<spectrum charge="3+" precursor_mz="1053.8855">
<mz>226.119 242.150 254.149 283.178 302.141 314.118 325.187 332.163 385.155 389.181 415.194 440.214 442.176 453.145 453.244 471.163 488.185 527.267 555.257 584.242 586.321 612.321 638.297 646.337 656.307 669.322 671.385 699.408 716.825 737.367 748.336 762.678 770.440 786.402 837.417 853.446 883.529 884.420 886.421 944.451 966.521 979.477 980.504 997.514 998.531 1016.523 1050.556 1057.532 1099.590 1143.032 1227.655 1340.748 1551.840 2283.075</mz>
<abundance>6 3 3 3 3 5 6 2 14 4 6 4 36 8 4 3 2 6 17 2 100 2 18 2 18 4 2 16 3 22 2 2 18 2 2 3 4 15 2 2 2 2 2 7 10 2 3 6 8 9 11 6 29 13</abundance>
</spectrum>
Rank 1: C[+39.9949]GLAGLTVELLQQGANPNLQTDIALPGGVEK
Confidence: 0.70
Could also be: nothing close
Observed mass: 3158.635 Da
Assigned peaks: internal LQ at 242.15, b3 at 314.12, internal PNL at 325.19, b4 at 385.16, internal PGGVE at 440.21, b5 at 442.18, internal PNLQ at 453.24, a6 at 527.27, b6 at 555.26, y6 at 586.32, b7-H2O at 638.30, b7 at 656.31, internal PNLQTD at 669.32, y7 at 699.41, b8-H2O at 737.37, y8 at 770.44, y9 at 883.53, b9 at 884.42, b10-H2O at 979.48, b10 at 997.51, y20-H2O++ at 1016.52, y11 at 1099.59, y12 at 1227.66, y13 at 1340.75, y15 at 1551.84

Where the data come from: organism=Danio rerio. Experimental condition: material: regenerating mandible tissue. Enzymatic digestion was performed using trypsin. The experiment used Q Exactive HF as its mass spectrometer. The peak lists were processed by MaxQuant, which moves fragments of known charge to their 1+ m/z.